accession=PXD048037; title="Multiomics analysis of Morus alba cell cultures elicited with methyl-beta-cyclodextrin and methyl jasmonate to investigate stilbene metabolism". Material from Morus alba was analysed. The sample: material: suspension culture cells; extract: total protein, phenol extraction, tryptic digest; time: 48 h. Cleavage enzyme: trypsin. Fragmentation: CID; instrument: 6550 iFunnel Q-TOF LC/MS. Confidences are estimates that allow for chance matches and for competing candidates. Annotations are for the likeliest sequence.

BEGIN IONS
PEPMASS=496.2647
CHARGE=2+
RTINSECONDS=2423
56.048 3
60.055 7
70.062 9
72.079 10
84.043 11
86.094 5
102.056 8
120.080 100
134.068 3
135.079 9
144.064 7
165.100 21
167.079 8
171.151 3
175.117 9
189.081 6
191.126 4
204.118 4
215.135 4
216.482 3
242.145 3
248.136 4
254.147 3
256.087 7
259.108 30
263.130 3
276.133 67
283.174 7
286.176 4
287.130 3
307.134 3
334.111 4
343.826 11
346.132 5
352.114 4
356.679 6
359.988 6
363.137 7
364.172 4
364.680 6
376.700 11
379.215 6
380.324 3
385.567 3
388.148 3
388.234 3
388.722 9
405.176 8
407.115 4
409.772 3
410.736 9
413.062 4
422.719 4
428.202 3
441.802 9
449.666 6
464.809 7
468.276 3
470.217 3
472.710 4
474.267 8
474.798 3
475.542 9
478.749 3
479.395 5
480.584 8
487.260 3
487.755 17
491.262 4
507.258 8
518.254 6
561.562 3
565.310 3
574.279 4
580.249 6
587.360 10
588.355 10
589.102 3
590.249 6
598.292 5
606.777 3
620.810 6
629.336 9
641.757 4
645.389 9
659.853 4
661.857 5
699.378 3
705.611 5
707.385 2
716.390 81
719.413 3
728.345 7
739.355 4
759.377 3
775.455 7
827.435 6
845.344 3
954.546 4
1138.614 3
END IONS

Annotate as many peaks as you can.
mz,ion
175.12,y1 +R
474.27,y4 +GLE
587.36,y5 +I
716.39,y6 +E
276.13,b2 +FQ
405.18,b3 +E
518.25,b4 +I
287.13,y2-NH3
699.38,y6-NH3
827.44,y7-NH3
259.11,b2-NH3
388.15,b3-NH3
248.14,a2
487.26,precursor-H2O++
487.76,precursor-NH3++
84.04,immonium E-H2O
86.09,immonium L/I
102.06,immonium E
120.08,immonium F

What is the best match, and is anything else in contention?
FQEIGLER [fairly confident, 90%]

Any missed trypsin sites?
No, none.

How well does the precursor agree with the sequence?
Referenced to the computed m/z of 496.2640, the error is +1.4 ppm.

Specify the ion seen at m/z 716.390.
Ion: y6. m/z: 716.390. Corresponds to the last 6 residues (EIGLER), charge 1+.

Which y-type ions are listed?
y1, y4, y5 and y6.